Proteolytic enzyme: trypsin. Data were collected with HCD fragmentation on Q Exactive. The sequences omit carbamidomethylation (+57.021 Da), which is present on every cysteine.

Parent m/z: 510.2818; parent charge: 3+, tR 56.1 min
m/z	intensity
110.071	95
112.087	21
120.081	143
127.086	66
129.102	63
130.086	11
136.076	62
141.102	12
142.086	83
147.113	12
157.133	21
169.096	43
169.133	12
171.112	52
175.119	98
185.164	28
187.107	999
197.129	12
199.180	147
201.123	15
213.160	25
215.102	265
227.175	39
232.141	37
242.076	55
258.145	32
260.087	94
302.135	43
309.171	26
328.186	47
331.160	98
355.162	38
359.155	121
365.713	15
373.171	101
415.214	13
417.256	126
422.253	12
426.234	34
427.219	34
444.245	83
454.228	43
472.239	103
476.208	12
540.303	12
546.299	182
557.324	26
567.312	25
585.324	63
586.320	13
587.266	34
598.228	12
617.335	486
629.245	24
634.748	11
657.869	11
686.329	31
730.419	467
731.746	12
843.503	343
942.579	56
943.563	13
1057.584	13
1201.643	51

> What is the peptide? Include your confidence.
DVIGSDVLLAEK[GG]R
Probability: 99%

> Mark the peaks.
187.11 → a2+
617.34 → y4+
730.42 → y5+
843.50 → y6+
215.10 → b2+
546.30 → y3+
199.18 → internal-LL-CO
417.26 → y2+
359.16 → internal-GSDV
472.24 → b5+
373.17 → internal-IGSD
175.12 → y1+
260.09 → internal-GSD
444.25 → a5+
942.58 → y7+
242.08 → internal-GSD-H2O
171.11 → internal-IG
1201.64 → y10+
328.19 → b3+
454.23 → b5-H2O+
302.14 → internal-SDV
227.18 → internal-LL
587.27 → b6+
258.15 → internal-IGS
686.33 → b7+
185.16 → internal-VI-CO
309.17 → y4++
213.16 → internal-VI
112.09 → imm R-NH3
365.71 → y5++
422.25 → y6++
657.87 → y11++

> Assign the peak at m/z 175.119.
m/z 175.119 is labelled y1+, which refers to the last residue (R), charge 1+.

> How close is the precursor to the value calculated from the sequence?
Since the calculated m/z is 510.2825, the error works out to -1.4 ppm.

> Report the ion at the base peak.
m/z: 187.107 | Ion: a2+ | Description: the first 2 residues (DV), charge 1+, minus CO

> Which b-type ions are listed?
b2, b3, b5, b6 and b7.